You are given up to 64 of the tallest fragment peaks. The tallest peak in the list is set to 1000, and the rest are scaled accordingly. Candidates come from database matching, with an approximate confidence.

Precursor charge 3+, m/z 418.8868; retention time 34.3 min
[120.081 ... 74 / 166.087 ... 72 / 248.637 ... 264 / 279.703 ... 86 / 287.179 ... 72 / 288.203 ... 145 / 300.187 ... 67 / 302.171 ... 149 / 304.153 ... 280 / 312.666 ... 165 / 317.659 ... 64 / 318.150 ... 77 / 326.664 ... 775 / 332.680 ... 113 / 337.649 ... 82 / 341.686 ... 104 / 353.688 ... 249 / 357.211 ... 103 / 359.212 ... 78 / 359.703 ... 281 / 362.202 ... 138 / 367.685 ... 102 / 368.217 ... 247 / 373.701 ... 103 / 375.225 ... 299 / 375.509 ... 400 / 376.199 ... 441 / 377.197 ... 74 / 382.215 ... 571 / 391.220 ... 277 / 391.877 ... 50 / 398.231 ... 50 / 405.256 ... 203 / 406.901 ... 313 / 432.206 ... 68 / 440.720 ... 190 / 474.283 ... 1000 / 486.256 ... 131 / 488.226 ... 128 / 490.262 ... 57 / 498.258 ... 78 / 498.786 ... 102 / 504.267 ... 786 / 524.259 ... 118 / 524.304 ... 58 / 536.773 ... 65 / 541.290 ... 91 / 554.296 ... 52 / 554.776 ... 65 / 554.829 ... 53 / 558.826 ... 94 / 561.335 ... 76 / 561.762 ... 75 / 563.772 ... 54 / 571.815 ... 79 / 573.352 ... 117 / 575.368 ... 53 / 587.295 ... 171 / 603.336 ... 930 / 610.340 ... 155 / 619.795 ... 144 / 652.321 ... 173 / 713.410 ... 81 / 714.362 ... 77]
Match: GRYFQVEVEK (confidence 0.99)
Mods: none | Mass error: -1.5 ppm | Bond coverage: 6 of 9 | Species: Homo sapiens | Precursor neutral mass: 1253.639 Da | Order not fixed by the main ion series: G1-Y3, V8-E9
Matched peaks: 120.08 imm F | 302.17 y5²⁺ | 317.66 b5-H2O²⁺ | 318.15 b5-NH3²⁺ | 326.66 b5²⁺ | 357.21 y3-H2O | 367.69 b6-NH3²⁺ | 375.23 y3 | 376.20 b6²⁺ | 377.20 b3 | 432.21 b7-NH3²⁺ | 440.72 b7²⁺ | 486.26 y4-H2O | 504.27 y4 | 524.26 b4 | 554.78 b9²⁺ | 603.34 y5 | 652.32 b5 | 714.36 y6-NH3

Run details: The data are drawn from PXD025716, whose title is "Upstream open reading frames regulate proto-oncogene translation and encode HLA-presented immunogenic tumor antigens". Sample from Homo sapiens. The peptides went into the measurement without being digested by a protease. Which fragmentation method? CID.